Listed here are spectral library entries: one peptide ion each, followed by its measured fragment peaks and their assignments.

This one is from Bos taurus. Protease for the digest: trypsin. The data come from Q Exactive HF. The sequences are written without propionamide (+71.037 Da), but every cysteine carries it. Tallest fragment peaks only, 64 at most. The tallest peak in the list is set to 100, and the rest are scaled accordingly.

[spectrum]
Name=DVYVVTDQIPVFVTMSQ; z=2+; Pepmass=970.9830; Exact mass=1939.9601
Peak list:
m/z 136.076 intensité 46 <immonium Y>
m/z 147.076 intensité 46 <y1+>
m/z 190.965 intensité 13
m/z 197.128 intensité 14 <internal-PV>
m/z 201.125 intensité 13 <internal-VT>
m/z 212.959 intensité 30
m/z 212.980 intensité 15
m/z 215.101 intensité 26 <b2+>
m/z 216.098 intensité 14 <y2-H2O+>
m/z 217.081 intensité 14 <y2-NH3+>
m/z 234.108 intensité 100 <y2+>
m/z 235.143 intensité 13 <internal-VY-CO>
m/z 263.139 intensité 18 <internal-VY>
m/z 344.196 intensité 38 <internal-PVF>
m/z 378.165 intensité 96 <b3+>
m/z 415.270 intensité 14
m/z 449.238 intensité 13 <a4+>
m/z 466.192 intensité 16 <y4+>
m/z 477.233 intensité 98 <b4+>
m/z 526.298 intensité 20
m/z 544.307 intensité 19
m/z 568.623 intensité 13
m/z 576.299 intensité 31 <b5+>
m/z 625.803 intensité 16
m/z 658.337 intensité 15
m/z 678.349 intensité 20
m/z 725.353 intensité 16
m/z 908.448 intensité 30 <y8+>
m/z 920.433 intensité 31 <b8+>
m/z 1033.517 intensité 31 <b9+>
Confidence: firm, 99%

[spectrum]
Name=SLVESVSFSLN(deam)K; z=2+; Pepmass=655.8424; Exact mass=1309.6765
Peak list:
m/z 101.071 intensité 9
m/z 102.055 intensité 11 <immonium E>
m/z 110.071 intensité 18
m/z 120.081 intensité 20 <immonium F>
m/z 129.103 intensité 36 <y1-H2O+>
m/z 129.660 intensité 5
m/z 130.086 intensité 6 <y1-NH3+>
m/z 136.076 intensité 15
m/z 143.118 intensité 8
m/z 147.112 intensité 13 <y1+>
m/z 159.076 intensité 7
m/z 173.129 intensité 90 <a2+>
m/z 175.119 intensité 15
m/z 185.128 intensité 9
m/z 185.164 intensité 12
m/z 201.123 intensité 100 <b2+>
m/z 212.140 intensité 28
m/z 212.955 intensité 7
m/z 212.979 intensité 14
m/z 214.118 intensité 7
m/z 229.118 intensité 21 <internal-VE>
m/z 230.113 intensité 6
m/z 240.134 intensité 26
m/z 244.165 intensité 6
m/z 255.170 intensité 7
m/z 285.927 intensité 5
m/z 298.141 intensité 7
m/z 300.192 intensité 10 <b3+>
m/z 329.183 intensité 7
m/z 369.210 intensité 5
m/z 462.255 intensité 15 <y4+>
m/z 559.865 intensité 6
m/z 609.320 intensité 13 <y5+>
m/z 638.307 intensité 5
m/z 696.353 intensité 27 <y6+>
m/z 795.418 intensité 7 <y7+>
m/z 823.404 intensité 6
m/z 832.921 intensité 5
m/z 882.459 intensité 28 <y8+>
m/z 894.461 intensité 12
m/z 958.450 intensité 10
m/z 993.488 intensité 8 <y9-H2O+>
m/z 998.557 intensité 8
m/z 1011.501 intensité 36 <y9+>
m/z 1110.568 intensité 17 <y10+>
Confidence: good, 95%

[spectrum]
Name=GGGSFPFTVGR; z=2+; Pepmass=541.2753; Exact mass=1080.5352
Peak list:
m/z 75.151 intensité 4
m/z 83.789 intensité 2
m/z 84.045 intensité 4
m/z 84.081 intensité 6
m/z 86.097 intensité 47
m/z 101.070 intensité 4
m/z 102.055 intensité 5
m/z 104.053 intensité 5
m/z 110.071 intensité 16
m/z 115.050 intensité 5 <b2+>
m/z 120.081 intensité 31 <immonium F>
m/z 128.082 intensité 3
m/z 129.102 intensité 19
m/z 136.075 intensité 8
m/z 147.113 intensité 10
m/z 157.133 intensité 5
m/z 160.364 intensité 3
m/z 172.072 intensité 6 <b3+>
m/z 175.118 intensité 8 <y1+>
m/z 183.113 intensité 3 <internal-TV-H2O>
m/z 183.148 intensité 3
m/z 185.165 intensité 8
m/z 201.123 intensité 12 <internal-TV>
m/z 212.975 intensité 8
m/z 213.161 intensité 4
m/z 214.083 intensité 5
m/z 217.098 intensité 4
m/z 217.133 intensité 6 <internal-FP-CO>
m/z 229.117 intensité 5
m/z 231.109 intensité 4 <a4+>
m/z 232.139 intensité 6 <y2+>
m/z 241.092 intensité 10 <b4-H2O+>
m/z 245.127 intensité 3 <internal-FP>
m/z 259.103 intensité 12 <b4+>
m/z 274.117 intensité 10
m/z 286.119 intensité 5
m/z 300.197 intensité 3
m/z 301.537 intensité 2
m/z 314.112 intensité 7
m/z 329.686 intensité 3 <y6-H2O++>
m/z 331.140 intensité 3
m/z 331.209 intensité 4 <y3+>
m/z 338.693 intensité 21 <y6++>
m/z 341.208 intensité 3
m/z 343.140 intensité 7
m/z 360.167 intensité 12
m/z 361.150 intensité 7
m/z 371.135 intensité 8
m/z 378.177 intensité 9
m/z 388.161 intensité 8 <b5-H2O+>
m/z 412.227 intensité 5 <y7++>
m/z 432.255 intensité 6 <y4+>
m/z 579.323 intensité 10 <y5+>
m/z 658.361 intensité 3 <y6-H2O+>
m/z 659.359 intensité 4 <y6-NH3+>
m/z 676.376 intensité 100 <y6+>
m/z 682.828 intensité 3
m/z 823.438 intensité 7 <y7+>
m/z 824.453 intensité 7
Confidence: firm, 99%

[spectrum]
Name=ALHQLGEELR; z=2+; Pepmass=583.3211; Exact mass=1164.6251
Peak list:
m/z 84.081 intensité 6
m/z 86.097 intensité 21 <immonium L/I>
m/z 101.072 intensité 4 <immonium Q>
m/z 102.055 intensité 3 <immonium E>
m/z 110.072 intensité 74 <immonium H>
m/z 120.081 intensité 9
m/z 129.102 intensité 7
m/z 130.086 intensité 2
m/z 136.075 intensité 11
m/z 138.067 intensité 7
m/z 147.113 intensité 6
m/z 155.093 intensité 9
m/z 157.134 intensité 19 <a2+>
m/z 158.092 intensité 3 <y1-NH3+>
m/z 166.062 intensité 4
m/z 175.119 intensité 16 <y1+>
m/z 185.129 intensité 5 <b2+>
m/z 187.144 intensité 6
m/z 197.128 intensité 3
m/z 199.071 intensité 4
m/z 201.123 intensité 2
m/z 212.977 intensité 6
m/z 215.139 intensité 2
m/z 217.083 intensité 2
m/z 234.122 intensité 3
m/z 248.113 intensité 2
m/z 249.098 intensité 5
m/z 251.151 intensité 10 <internal-LH>
m/z 265.119 intensité 3
m/z 266.125 intensité 24 <internal-HQ>
m/z 272.197 intensité 2
m/z 278.200 intensité 2
m/z 288.202 intensité 33 <y2+>
m/z 301.129 intensité 3
m/z 304.177 intensité 12 <b3-H2O+>
m/z 322.187 intensité 44 <b3+>
m/z 339.214 intensité 12
m/z 361.198 intensité 3
m/z 379.208 intensité 6 <internal-LHQ>
m/z 413.724 intensité 4 <y7-H2O++>
m/z 417.245 intensité 7 <y3+>
m/z 450.245 intensité 20 <b4+>
m/z 473.741 intensité 24
m/z 482.751 intensité 3
m/z 491.258 intensité 100 <y8++>
m/z 491.340 intensité 4
m/z 509.768 intensité 2
m/z 519.237 intensité 2
m/z 546.290 intensité 3 <y4+>
m/z 547.800 intensité 6 <y9++>
m/z 563.329 intensité 7 <b5+>
m/z 565.797 intensité 9
m/z 574.310 intensité 3 <precursor-H2O++>
m/z 574.806 intensité 8 <precursor-NH3++>
m/z 603.310 intensité 40 <y5+>
m/z 694.312 intensité 3
m/z 699.367 intensité 2 <y6-NH3+>
m/z 716.393 intensité 60 <y6+>
m/z 826.438 intensité 6 <y7-H2O+>
m/z 827.422 intensité 13 <y7-NH3+>
m/z 844.450 intensité 59 <y7+>
m/z 867.404 intensité 3
m/z 878.431 intensité 4 <b8+>
m/z 981.503 intensité 10 <y8+>
Confidence: firm, 99%